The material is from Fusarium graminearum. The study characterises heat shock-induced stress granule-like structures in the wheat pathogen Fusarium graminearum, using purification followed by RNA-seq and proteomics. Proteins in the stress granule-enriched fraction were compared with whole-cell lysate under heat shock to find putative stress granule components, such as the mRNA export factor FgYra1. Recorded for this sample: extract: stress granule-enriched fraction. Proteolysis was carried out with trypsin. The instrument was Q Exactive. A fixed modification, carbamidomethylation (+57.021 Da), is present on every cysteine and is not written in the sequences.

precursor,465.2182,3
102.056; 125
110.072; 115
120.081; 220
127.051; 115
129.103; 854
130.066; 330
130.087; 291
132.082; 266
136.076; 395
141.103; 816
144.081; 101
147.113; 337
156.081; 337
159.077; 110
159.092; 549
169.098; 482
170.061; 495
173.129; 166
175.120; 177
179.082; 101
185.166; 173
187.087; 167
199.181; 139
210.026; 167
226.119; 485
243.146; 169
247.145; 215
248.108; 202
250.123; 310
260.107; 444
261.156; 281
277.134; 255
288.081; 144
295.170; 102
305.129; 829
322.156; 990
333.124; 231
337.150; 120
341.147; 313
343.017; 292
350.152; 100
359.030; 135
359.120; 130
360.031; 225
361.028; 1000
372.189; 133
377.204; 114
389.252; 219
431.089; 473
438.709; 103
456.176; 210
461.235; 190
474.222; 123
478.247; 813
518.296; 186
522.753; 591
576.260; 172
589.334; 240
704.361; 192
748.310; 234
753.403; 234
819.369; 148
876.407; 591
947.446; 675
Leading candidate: WYPAGDDAENKK, 0.98
Calculated monoisotopic mass: 1392.6310 Da
Precursor mass error: +1.3 ppm
Intensity explained: 41%
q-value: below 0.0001
Protein: 60S ribosomal protein L6 (FUG_LOCUS257870, A0A2H3GA00)
Residues: 27-38
Measured neutral mass: 1392.633 Da
Order taken from the database: W1-Y2, G5-D6, N10-K11
Assigned peaks:
102.056; 125 = Imm-E
110.072; 115 = unknown
120.081; 220 = unknown
127.051; 115 = unknown
129.103; 854 = y1-H2O
130.066; 330 = unknown
130.087; 291 = y1-NH3
132.082; 266 = unknown
136.076; 395 = Imm-Y
141.103; 816 = unknown
144.081; 101 = unknown
147.113; 337 = y1
156.081; 337 = unknown
159.077; 110 = unknown
159.092; 549 = Imm-W
169.098; 482 = unknown
170.061; 495 = unknown
173.129; 166 = unknown
175.120; 177 = unknown
179.082; 101 = unknown
185.166; 173 = unknown
187.087; 167 = unknown
199.181; 139 = unknown
210.026; 167 = unknown
226.119; 485 = internal-PAG
243.146; 169 = unknown
247.145; 215 = unknown
248.108; 202 = unknown
250.123; 310 = unknown
260.107; 444 = unknown
261.156; 281 = unknown
277.134; 255 = unknown
288.081; 144 = internal-GDD
295.170; 102 = y5^2
305.129; 829 = unknown
322.156; 990 = a2
333.124; 231 = unknown
337.150; 120 = unknown
341.147; 313 = internal-PAGD
343.017; 292 = unknown
350.152; 100 = b2
359.030; 135 = unknown
359.120; 130 = internal-AGDD
360.031; 225 = unknown
361.028; 1000 = unknown
372.189; 133 = internal-ENK
377.204; 114 = unknown
389.252; 219 = y3
431.089; 473 = unknown
438.709; 103 = y8^2
456.176; 210 = internal-PAGDD
461.235; 190 = unknown
474.222; 123 = y9^2
478.247; 813 = unknown
518.296; 186 = y4
522.753; 591 = y10^2
576.260; 172 = unknown
589.334; 240 = y5
704.361; 192 = y6
748.310; 234 = unknown
753.403; 234 = unknown
819.369; 148 = unknown
876.407; 591 = y8
947.446; 675 = y9